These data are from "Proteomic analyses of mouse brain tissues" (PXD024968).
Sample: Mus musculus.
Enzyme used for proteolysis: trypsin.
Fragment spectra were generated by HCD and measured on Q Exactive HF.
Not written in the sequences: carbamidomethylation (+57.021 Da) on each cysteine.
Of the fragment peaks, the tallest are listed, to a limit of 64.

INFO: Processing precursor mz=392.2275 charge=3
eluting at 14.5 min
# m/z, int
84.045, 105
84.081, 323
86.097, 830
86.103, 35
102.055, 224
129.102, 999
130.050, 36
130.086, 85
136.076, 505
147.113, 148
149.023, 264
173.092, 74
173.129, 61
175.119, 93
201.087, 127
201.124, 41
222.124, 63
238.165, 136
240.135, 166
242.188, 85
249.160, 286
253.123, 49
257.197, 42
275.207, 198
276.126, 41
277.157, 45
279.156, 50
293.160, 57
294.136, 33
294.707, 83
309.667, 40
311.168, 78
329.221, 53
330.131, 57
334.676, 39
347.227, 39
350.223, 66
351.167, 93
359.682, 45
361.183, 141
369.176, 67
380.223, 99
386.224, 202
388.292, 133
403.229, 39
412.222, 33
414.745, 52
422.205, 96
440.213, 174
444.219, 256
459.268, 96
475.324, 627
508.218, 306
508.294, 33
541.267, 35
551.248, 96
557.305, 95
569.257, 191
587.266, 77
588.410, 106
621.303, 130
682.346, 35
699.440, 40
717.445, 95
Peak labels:
m/z 84.045: E-H2O immonium
m/z 84.081: K-NH3 immonium
m/z 86.097: L/I immonium
m/z 102.055: a1
m/z 129.102: y1-H2O
m/z 130.086: y1-NH3
m/z 147.113: y1
m/z 173.092: int. AE-CO
m/z 173.129: int. LS-CO
m/z 201.087: int. AE
m/z 201.124: int. LS
m/z 238.165: y4++
m/z 240.135: b2-H2O
m/z 242.188: int. LK
m/z 257.197: y2-H2O
m/z 275.207: y2
m/z 294.136: b5++
m/z 294.707: y5++
m/z 311.168: b3-H2O
m/z 329.221: int. SLK
m/z 330.131: int. AEE
m/z 350.223: y6-H2O++
m/z 386.224: precursor-H2O+++
m/z 388.292: y3
m/z 414.745: y7-H2O++
m/z 440.213: b4-H2O
m/z 459.268: y8++
m/z 475.324: y4
m/z 569.257: b5-H2O
m/z 587.266: b5
m/z 588.410: y5
m/z 682.346: b6-H2O
m/z 699.440: y6-H2O
m/z 717.445: y6
Putative peptide: EKAEELSLKK (99%)
Modified residues: none | Molecular formula: C51H91N13O18 | Matched intensity: 65% | Backbone bonds with an ion: 7 of 9 | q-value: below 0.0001 | Protein: Myomesin-1 (Myom1, Q62234) | Residues: 228-237 | Organism: Mus musculus | Stretches of unproven order: E1-K2, A3-E4